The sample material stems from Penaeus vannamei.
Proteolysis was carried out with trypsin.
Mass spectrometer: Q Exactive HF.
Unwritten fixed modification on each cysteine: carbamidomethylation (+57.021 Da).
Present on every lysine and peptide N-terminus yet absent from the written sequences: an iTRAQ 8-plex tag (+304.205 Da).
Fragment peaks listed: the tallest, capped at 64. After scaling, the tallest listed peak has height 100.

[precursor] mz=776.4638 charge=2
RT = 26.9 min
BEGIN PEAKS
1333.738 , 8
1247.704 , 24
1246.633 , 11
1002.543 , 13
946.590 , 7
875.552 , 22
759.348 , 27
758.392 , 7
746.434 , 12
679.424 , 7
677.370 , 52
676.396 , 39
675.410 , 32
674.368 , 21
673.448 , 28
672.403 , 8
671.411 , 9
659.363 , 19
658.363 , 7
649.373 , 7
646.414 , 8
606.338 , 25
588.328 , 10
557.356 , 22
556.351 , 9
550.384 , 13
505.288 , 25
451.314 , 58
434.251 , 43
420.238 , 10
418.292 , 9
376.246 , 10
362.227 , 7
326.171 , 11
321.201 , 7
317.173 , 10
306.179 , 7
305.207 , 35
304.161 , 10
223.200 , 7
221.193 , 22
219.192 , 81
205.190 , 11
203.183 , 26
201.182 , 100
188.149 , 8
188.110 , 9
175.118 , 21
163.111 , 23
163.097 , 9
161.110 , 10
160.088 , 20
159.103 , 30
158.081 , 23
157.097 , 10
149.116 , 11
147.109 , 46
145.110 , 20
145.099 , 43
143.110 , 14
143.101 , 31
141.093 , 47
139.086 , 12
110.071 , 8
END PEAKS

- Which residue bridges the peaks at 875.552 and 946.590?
  The distance between the peaks is 71.038, which fits the residue mass of alanine (A), 71.037.

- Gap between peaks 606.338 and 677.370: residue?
  The residue mass of alanine (A) is 71.037, which matches the gap of 71.032.

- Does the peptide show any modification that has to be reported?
  No reportable modification.

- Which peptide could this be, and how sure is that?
  #1 EATAPVEVK (confident, 99%)

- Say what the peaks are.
  internal-PVE at 326.171; b1 at 434.251; y1 at 451.314; b2 at 505.288; y2 at 550.384; b3-H2O at 588.328; b3 at 606.338; a4 at 649.373; b4-H2O at 659.363; b4 at 677.370; y3 at 679.424; y5 at 875.552; y6 at 946.590; b7 at 1002.543

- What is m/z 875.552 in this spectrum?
  The ion y5 accounts for m/z 875.552: the last 5 residues (PVEVK), charge 1+.

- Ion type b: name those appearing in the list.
  b1, b2, b3, b4 and b7.

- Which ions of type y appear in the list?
  y1, y2, y3, y5 and y6.

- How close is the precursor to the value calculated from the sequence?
  Theoretical m/z 776.4637; mass error +0.1 ppm.